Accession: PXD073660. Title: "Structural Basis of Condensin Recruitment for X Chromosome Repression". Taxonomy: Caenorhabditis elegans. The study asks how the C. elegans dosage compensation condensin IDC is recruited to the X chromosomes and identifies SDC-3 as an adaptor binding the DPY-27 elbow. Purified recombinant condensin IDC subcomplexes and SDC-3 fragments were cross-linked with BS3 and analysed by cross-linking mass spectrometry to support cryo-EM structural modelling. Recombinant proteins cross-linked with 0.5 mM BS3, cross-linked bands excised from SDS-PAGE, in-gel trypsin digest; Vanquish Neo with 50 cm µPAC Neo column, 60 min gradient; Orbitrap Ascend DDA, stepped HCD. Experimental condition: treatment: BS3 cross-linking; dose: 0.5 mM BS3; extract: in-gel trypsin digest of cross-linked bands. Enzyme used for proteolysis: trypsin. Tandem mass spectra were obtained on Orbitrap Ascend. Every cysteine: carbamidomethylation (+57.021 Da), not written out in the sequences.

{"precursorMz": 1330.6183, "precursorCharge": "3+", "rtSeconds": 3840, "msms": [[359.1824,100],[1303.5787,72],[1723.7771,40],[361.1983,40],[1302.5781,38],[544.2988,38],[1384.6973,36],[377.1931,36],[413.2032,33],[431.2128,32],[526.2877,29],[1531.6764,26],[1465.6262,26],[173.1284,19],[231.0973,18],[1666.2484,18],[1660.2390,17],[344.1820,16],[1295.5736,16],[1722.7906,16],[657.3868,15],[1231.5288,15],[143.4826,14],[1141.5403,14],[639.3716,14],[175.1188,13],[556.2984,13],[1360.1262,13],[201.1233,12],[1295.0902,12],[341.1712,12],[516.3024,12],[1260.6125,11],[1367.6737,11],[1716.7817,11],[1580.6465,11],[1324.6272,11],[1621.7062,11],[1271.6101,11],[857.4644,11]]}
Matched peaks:
y1: 175.12
y2: 377.19
y10: 1231.53
y12: 1465.63
y13: 1580.65
y22 2+: 1303.58
y23 2+: 1360.13
y26 2+: 1531.68
y30 2+: 1723.78
b2: 201.12
b4: 431.21
b5: 544.30
b6: 657.39
b8: 857.46
b12: 1271.61
b13: 1384.70
y2-H2O: 359.18
b4-H2O: 413.20
b5-H2O: 526.29
b6-H2O: 639.37
b13-NH3: 1367.67
a2: 173.13
a5: 516.30
precursor-H2O 3+: 1324.63
TE internal: 231.10
ITE internal: 344.18
Assignment: SITEIIAEADNNIPSEQIDKDIDSFSSYSDISDW(+15.99)R
Reliability: 35%
Precursor neutral mass: 3988.833 Da